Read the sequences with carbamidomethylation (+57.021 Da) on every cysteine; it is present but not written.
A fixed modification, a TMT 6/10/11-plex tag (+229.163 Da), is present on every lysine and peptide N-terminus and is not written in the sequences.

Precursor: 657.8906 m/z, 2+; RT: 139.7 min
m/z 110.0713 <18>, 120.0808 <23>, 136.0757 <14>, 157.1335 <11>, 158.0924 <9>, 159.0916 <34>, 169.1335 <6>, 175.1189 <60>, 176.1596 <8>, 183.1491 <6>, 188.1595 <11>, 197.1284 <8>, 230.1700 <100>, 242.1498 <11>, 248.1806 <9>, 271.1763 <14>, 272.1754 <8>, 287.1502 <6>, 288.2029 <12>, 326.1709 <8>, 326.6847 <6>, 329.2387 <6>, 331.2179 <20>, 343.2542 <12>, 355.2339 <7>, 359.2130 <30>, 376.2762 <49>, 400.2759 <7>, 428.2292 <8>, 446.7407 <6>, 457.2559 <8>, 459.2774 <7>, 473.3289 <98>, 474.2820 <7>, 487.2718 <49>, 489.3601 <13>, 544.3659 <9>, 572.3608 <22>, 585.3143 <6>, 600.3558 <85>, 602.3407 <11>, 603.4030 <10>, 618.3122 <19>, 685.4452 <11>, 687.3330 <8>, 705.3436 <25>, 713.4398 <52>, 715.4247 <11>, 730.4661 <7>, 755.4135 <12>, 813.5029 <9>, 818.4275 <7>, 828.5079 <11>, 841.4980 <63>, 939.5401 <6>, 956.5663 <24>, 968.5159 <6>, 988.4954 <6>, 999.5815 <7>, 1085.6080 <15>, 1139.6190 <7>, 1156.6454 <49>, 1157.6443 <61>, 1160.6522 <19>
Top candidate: EQLIQWLR
How sure: 99%
Modified residues: only the fixed ones; Share of listed intensity explained: 53%; Bonds covered: 7 of 7; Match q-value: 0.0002; Source protein: Golgin A4 (GOLGA4, A0A0B8RZJ6); Location: 159-166; Species: Sus scrofa
Ions assigned: 158.0924 y1-NH3; 159.0916 imm W; 175.1189 y1; 230.1700 cleaved tag; 242.1498 int. QL; 271.1763 y2-NH3; 288.2029 y2; 331.2179 a1; 355.2339 int. QLI; 359.2130 b1; 428.2292 int. IQW; 457.2559 y3-NH3; 459.2774 a2; 474.2820 y3; 487.2718 b2; 572.3608 a3; 585.3143 y4-NH3; 600.3558 b3; 602.3407 y4; 685.4452 a4; 713.4398 b4; 715.4247 y5; 813.5029 a5; 828.5079 y6; 841.4980 b5; 939.5401 y7-NH3; 956.5663 y7

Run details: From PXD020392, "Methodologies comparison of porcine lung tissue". This sample is of Sus scrofa domesticus origin. The sample: material: lung tissue; tmt mix: control and hydrogen sulfide inhalation lung samples; fraction: fraction 4. Protease for the digest: trypsin. The measurements used Orbitrap Fusion Lumos as the mass spectrometer and HCD for fragmentation.